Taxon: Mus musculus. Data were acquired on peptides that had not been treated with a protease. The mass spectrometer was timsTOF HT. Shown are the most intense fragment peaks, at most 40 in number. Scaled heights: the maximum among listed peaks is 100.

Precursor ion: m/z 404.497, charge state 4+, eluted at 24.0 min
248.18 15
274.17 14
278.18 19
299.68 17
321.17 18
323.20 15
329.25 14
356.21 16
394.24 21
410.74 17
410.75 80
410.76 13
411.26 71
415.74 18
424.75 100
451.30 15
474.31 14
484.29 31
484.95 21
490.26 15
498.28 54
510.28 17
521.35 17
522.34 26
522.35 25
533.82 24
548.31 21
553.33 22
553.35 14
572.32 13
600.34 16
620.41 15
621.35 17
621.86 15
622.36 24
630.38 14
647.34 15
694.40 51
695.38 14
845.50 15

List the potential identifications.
{"[+42.0106]-ATRRALHFVFKVK": "high, 99%"}

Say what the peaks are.
mz,ion
521.35,y4
620.41,y5
299.68,b5++
356.21,b6++
424.75,b7++
498.28,b8++
621.35,b10++
510.28,b4-NH3
694.40,b6-NH3
415.74,b7-H2O++

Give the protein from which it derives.
Glyoxalase domain-containing protein 4 (Glod4, Q9CPV4), residues 2 to 14.

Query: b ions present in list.
b5, b6, b7, b8 and b10.